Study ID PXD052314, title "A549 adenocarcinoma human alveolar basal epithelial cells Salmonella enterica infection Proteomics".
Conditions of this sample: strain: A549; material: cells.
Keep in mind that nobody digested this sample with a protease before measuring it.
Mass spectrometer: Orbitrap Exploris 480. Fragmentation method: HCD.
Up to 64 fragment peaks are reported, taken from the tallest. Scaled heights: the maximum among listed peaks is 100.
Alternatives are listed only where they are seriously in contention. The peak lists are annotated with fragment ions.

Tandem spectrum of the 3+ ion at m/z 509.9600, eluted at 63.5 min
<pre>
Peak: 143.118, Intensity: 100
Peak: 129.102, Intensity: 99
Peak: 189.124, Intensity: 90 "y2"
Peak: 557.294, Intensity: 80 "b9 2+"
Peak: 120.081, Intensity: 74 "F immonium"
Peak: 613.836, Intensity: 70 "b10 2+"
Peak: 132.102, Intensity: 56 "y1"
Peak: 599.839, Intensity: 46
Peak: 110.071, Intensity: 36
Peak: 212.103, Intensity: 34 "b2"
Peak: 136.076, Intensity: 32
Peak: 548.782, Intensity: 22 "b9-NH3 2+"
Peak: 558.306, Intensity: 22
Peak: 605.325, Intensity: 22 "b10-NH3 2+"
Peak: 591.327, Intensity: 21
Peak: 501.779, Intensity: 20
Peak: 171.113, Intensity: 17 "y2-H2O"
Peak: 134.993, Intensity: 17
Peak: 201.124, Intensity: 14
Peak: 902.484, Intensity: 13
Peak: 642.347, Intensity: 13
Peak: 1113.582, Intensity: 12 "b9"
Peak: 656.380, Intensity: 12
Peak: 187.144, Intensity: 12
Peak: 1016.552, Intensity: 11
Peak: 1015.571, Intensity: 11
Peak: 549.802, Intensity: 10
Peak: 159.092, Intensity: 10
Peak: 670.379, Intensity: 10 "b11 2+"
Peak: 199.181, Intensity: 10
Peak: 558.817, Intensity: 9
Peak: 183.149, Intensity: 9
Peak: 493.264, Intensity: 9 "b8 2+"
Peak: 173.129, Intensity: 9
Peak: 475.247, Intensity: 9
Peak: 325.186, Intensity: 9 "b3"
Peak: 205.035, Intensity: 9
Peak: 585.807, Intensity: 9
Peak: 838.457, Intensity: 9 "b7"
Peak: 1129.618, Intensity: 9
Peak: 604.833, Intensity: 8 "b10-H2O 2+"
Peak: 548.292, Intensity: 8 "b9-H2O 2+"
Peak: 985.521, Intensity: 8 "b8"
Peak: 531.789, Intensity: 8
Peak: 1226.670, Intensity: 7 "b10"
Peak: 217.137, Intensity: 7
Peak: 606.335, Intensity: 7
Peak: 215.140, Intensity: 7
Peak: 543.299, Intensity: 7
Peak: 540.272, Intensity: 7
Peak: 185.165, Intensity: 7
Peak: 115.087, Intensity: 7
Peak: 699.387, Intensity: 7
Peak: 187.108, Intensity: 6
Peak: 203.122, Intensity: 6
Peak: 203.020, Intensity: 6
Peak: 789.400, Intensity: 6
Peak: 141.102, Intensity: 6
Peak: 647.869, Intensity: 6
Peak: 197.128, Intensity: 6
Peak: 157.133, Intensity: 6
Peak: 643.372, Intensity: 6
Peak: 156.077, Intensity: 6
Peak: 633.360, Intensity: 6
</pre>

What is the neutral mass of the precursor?
It is 1526.858 Da, since (m/z − 1.00728) × 3 gives that value.

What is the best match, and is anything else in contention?
1. PNIKRNDFQLIGI (confidence 99%)

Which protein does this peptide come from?
Eukaryotic translation initiation factor 5A-1 (EIF5A, P63241, Homo sapiens), residues 82 to 94 (other genes whose proteins hold it: 1).

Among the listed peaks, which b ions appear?
b2, b3, b7, b8, b9, b10 and b11.

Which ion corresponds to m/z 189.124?
The peak at m/z 189.124 comes from y2, that is, the last 2 residues (GI), charge 1+.